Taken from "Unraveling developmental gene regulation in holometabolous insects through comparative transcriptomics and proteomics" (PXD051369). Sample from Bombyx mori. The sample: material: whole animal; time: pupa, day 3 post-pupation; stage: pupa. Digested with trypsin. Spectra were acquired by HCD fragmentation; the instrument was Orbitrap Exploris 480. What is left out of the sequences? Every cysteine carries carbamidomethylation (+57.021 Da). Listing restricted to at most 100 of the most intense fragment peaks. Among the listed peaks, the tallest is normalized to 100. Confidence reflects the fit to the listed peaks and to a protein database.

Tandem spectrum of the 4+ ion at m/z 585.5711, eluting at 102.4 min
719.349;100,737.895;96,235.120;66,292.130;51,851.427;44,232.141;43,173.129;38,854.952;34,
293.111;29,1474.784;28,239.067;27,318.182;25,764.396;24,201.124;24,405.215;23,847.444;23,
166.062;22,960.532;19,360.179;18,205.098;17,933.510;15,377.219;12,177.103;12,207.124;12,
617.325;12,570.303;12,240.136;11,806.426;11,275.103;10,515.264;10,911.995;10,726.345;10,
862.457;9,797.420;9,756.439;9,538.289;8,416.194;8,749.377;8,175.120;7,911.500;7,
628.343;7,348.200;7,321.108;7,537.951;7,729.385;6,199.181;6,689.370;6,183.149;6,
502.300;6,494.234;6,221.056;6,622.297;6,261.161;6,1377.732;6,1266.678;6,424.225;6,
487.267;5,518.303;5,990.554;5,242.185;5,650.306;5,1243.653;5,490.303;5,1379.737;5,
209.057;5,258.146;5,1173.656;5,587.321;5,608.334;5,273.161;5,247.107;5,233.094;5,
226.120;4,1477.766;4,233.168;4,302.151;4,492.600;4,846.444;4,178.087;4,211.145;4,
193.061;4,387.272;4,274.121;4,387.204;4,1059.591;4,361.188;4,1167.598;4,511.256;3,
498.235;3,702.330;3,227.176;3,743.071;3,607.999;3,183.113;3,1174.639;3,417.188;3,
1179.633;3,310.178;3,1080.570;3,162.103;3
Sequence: ISGFLLPHPGFNVLKPQFDGR
Est. probability: 0.99
Monoisotopic mass: 2338.2586 Da
Backbone bonds with an ion: 17 of 20
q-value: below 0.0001
From protein: GB1/RHD3-type G domain-containing protein (101742225, A0A8R1WMJ9)
Order taken from the database: I1-S2, G10-F11, F18-D19
Peaks accounted for: {"y1": 175.12, "y2": 232.14, "y4": 494.23, "y5": 622.30, "y6": 719.35, "y6^2": 360.18, "y7": 847.44, "y7^2": 424.23, "y8": 960.53, "y9": 1059.59, "y10^2": 587.32, "y12": 1377.73, "y12^2": 689.37, "y13": 1474.78, "y13^2": 737.90, "y14^2": 806.43, "y14^3": 537.95, "y15^2": 854.95, "y15^3": 570.30, "y16^2": 911.50, "y16^3": 608.00, "b2": 201.12, "b3": 258.15, "b4": 405.22, "b5": 518.30, "y6-NH3": 702.33, "y13-NH3^2": 729.39, "y14-H2O^2": 797.42, "y15-NH3^2": 846.44, "b2-H2O": 183.11, "b3-H2O": 240.14, "b4-H2O": 387.20, "a2": 173.13, "a4": 377.22, "a5": 490.30, "int GF-CO": 177.10, "int LP-CO": 183.15, "int LL-CO": 199.18, "int GF": 205.10, "int PH-CO": 207.12, "int LP": 211.15, "int PQ": 226.12, "int LL": 227.18, "int PH": 235.12, "int LK": 242.19, "int FL": 261.16, "int SGF-H2O": 274.12, "int SGF": 292.13, "int PGF": 302.15, "int GFL": 318.18, "int FNV": 361.19, "int PGFN": 416.19, "int PGFNV": 515.26, "int PGFNVL": 628.34, "int PHPGFN": 650.31, "y14^3 iso1": 538.29, "y16^3 iso1": 608.33, "y16^2 iso1": 912.00}